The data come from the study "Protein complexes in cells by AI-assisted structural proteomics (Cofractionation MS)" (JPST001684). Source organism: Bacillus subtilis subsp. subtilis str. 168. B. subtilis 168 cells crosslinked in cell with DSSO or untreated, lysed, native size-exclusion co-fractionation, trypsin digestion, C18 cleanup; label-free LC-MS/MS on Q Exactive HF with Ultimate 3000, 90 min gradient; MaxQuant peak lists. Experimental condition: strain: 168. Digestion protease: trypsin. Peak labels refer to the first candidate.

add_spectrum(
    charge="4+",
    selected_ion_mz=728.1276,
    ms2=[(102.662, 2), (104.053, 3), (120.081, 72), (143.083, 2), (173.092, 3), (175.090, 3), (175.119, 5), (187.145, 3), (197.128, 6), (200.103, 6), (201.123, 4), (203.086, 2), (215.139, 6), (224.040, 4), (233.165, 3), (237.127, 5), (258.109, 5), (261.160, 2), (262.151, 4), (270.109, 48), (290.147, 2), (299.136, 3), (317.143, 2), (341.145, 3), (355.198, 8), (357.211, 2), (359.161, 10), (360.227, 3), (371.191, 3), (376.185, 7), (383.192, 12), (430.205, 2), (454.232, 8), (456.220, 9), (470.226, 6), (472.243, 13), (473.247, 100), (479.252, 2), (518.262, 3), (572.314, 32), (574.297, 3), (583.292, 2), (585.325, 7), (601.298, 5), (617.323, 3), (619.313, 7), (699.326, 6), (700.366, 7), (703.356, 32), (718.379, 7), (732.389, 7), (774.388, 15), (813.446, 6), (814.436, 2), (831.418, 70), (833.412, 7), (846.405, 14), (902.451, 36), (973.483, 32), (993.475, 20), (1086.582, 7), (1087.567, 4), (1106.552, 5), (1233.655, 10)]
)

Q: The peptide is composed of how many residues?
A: Residue count: 29.

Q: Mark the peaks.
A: 175.119: y1 +R, 262.151: y2 +S, 473.247: y4 +PN, 237.127: y4 2+, 572.314: y5 +V, 703.356: y6 +M, 774.388: y7 +A, 831.418: y8 +G, 902.451: y9 +A, 973.483: y10 +A, 1086.582: y11 +L, 1233.655: y12 +F, 617.323: y12 2+, 215.139: b2 +LT, 357.211: b4 +AA, 472.243: b5 +D, 585.325: b6 +I, 732.389: b7 +F, 359.161: y3-NH3, 456.220: y4-NH3, 197.128: b2-H2O, 454.232: b5-H2O, 813.446: b8-H2O, 187.145: a2, 143.083: internal-AA, 173.092: internal-TA, 175.090: internal-AM-CO, 200.103: internal-AAG, 201.123: internal-IS, 203.086: internal-AM, 233.165: internal-IF-CO, 258.109: internal-AAD, 261.160: internal-IF, 270.109: internal-PGD, 290.147: internal-AAF, 299.136: internal-PNS, 317.143: internal-SSAA, 360.227: internal-IFV, 371.191: internal-AADI, 376.185: internal-DIF, 383.192: internal-PGDI, 470.226: internal-PGDIS, 104.053: imm. M, 120.081: imm. F

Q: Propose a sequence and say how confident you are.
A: LTAADIFVPGDISSAAFFLAAGAMVPNSR (prob. 99%)

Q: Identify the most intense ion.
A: m/z: 473.247 | Ion: y4 | Description: the last 4 residues (PNSR), charge 1+

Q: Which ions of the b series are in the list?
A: b2, b4, b5, b6 and b7.

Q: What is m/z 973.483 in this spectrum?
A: You are looking at y10 at m/z 973.483, which corresponds to the last 10 residues (AAGAMVPNSR), charge 1+.

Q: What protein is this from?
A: 3-phosphoshikimate 1-carboxyvinyltransferase (aroA, P20691), residues 220 to 248.